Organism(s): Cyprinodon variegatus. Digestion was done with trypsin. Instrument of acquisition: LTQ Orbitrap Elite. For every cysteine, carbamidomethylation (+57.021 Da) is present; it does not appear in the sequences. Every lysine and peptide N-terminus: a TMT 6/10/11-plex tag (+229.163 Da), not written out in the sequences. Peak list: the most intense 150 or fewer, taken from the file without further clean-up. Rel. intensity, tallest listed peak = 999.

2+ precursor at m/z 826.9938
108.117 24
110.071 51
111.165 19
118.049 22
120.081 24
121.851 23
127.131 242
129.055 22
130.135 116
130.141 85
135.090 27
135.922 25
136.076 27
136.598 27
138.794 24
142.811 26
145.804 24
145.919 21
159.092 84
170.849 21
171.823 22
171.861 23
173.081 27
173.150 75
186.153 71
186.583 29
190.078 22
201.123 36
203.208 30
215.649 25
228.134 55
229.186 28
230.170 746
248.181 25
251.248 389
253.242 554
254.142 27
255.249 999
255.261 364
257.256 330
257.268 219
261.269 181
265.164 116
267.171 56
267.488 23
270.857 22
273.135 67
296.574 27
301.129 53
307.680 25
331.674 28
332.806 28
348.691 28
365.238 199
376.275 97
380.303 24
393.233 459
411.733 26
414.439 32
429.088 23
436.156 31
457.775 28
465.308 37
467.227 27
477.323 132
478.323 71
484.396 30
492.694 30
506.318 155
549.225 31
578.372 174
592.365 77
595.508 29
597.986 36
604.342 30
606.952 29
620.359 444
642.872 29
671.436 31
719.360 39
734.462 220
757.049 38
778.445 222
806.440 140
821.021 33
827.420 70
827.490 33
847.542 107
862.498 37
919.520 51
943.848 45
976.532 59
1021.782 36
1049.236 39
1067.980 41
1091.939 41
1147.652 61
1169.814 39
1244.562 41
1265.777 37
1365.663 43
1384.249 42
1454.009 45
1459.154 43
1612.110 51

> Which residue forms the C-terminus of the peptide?
Residue: lysine (K).

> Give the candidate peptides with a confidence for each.
YLNWIGVTTK
Chance of being right: 99%

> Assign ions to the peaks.
376.275	y1
477.323	y2
578.372	y3
734.462	y5
847.542	y6
393.233	b1
506.318	b2
620.359	b3
806.440	b4
919.520	b5
365.238	a1
592.365	a3
778.445	a4
136.076	Imm-Y
159.092	Imm-W
230.170	whole tag
127.131	reporter
130.135	reporter
130.141	reporter
478.323	y2 iso1

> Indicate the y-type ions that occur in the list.
y1, y2, y3, y5 and y6.

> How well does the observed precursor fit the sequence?
Theoretical m/z = 826.9924, thus error = +1.6 ppm.

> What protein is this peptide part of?
6-phosphofructo-2-kinase/fructose-2,6-bisphosphatase-like (A0A3Q2DUV8), residues 63 to 72 (other genes whose proteins hold it: 1).